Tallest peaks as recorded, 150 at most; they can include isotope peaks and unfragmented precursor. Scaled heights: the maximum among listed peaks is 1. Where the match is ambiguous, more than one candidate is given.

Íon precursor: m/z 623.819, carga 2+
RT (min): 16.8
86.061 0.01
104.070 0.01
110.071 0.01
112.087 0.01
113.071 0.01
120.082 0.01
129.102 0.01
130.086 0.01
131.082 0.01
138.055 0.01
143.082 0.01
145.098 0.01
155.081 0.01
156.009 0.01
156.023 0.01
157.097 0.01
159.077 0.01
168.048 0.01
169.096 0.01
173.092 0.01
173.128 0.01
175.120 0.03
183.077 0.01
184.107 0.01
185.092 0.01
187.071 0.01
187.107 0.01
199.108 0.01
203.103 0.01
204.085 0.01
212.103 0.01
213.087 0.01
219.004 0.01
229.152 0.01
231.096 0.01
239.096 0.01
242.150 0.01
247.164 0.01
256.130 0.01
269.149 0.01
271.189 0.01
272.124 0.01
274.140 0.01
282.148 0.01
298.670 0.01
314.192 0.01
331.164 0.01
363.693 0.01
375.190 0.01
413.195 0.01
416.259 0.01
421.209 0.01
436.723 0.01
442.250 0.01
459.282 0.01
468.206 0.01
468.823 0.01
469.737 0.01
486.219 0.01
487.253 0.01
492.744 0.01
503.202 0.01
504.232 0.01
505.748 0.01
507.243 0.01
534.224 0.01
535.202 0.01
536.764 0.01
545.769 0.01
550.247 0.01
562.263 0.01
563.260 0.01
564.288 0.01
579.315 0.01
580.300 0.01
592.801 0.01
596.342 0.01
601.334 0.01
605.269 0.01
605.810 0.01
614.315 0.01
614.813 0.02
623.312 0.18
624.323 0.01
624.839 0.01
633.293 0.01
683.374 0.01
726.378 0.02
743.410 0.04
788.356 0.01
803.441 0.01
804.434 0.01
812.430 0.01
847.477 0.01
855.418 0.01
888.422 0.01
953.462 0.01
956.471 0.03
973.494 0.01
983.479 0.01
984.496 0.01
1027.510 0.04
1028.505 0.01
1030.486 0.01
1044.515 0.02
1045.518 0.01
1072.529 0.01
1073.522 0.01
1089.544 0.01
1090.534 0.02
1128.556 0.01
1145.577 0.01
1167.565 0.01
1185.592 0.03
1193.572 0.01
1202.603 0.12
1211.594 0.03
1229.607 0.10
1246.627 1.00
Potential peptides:
1) TTATEFHQRR [probable]
Mods: none; Formula: C52H83N19O17; Theoretical neutral mass: 1245.6214 Da; Share of listed intensity explained: 67%; Bond coverage: 8 of 9; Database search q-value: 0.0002; Taxon: Homo sapiens
Fragment matches:
175.120  y1
459.282  y3
596.342  y4
743.410  y5
436.723  y6²⁺
973.494  y7
487.253  y7²⁺
1044.515  y8
1145.577  y9
203.103  b2
274.140  b3
375.190  b4
504.232  b5
788.356  b7
1072.529  b9
536.764  b9²⁺
314.192  y2-NH3
442.250  y3-NH3
579.315  y4-NH3
726.378  y5-NH3
363.693  y5-NH3²⁺
855.418  y6-NH3
956.471  y7-NH3
1027.510  y8-NH3
1128.556  y9-NH3
564.288  y9-H2O²⁺
185.092  b2-H2O
256.130  b3-H2O
486.219  b5-H2O
633.293  b6-H2O
614.813  precursor-H2O²⁺
1246.627  precursor
110.071  immonium H
112.087  immonium R-NH3
120.082  immonium F
1028.505  y8-NH3 isotope
1045.518  y8 isotope

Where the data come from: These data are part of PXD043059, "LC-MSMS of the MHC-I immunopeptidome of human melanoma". Organism of origin: Homo sapiens. Sample conditions: extract: MHC class I immunoprecipitated peptides. Keep in mind that nobody digested this sample with a protease before measuring it. Data acquired on orbitrap.